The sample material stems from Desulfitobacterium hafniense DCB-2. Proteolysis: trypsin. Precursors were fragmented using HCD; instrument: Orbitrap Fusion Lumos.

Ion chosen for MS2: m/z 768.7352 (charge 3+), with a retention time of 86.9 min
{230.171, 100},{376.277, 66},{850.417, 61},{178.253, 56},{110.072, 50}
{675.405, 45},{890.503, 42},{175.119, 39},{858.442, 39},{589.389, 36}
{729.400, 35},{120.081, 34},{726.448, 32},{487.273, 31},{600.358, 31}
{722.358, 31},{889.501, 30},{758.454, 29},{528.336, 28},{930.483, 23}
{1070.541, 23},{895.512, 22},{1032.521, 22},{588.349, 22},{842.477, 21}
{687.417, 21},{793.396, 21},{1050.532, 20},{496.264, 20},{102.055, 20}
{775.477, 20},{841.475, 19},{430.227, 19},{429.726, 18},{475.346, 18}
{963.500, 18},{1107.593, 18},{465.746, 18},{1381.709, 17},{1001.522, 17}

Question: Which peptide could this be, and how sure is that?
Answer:
#1 (tmt)-AYEEAGLSFPDHAVAITQR (confidence 0.99)

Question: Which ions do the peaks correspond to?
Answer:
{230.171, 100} [whole tag],{376.277, 66} [?],{850.417, 61} [b6],{178.253, 56} [?],{110.072, 50} [immonium H]
{675.405, 45} [?],{890.503, 42} [?],{175.119, 39} [y1],{858.442, 39} [?],{589.389, 36} [?]
{729.400, 35} [?],{120.081, 34} [immonium F],{726.448, 32} [?],{487.273, 31} [?],{600.358, 31} [?]
{722.358, 31} [b4],{889.501, 30} [?],{758.454, 29} [y7],{528.336, 28} [?],{930.483, 23} [?]
{1070.541, 23} [?],{895.512, 22} [y8],{1032.521, 22} [b8-H2O],{588.349, 22} [y5],{842.477, 21} [?]
{687.417, 21} [y6],{793.396, 21} [b5],{1050.532, 20} [b8],{496.264, 20} [?],{102.055, 20} [immonium E]
{775.477, 20} [?],{841.475, 19} [?],{430.227, 19} [?],{429.726, 18} [?],{475.346, 18} [?]
{963.500, 18} [b7],{1107.593, 18} [y10],{465.746, 18} [?],{1381.709, 17} [?],{1001.522, 17} [?]

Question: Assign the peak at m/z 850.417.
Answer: The signal at m/z 850.417 is annotated b6: the first 6 residues (AYEEAG), charge 1+.

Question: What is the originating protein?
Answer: Glucose-6-phosphate isomerase (pgi, B8G1G1), residues 194 to 212.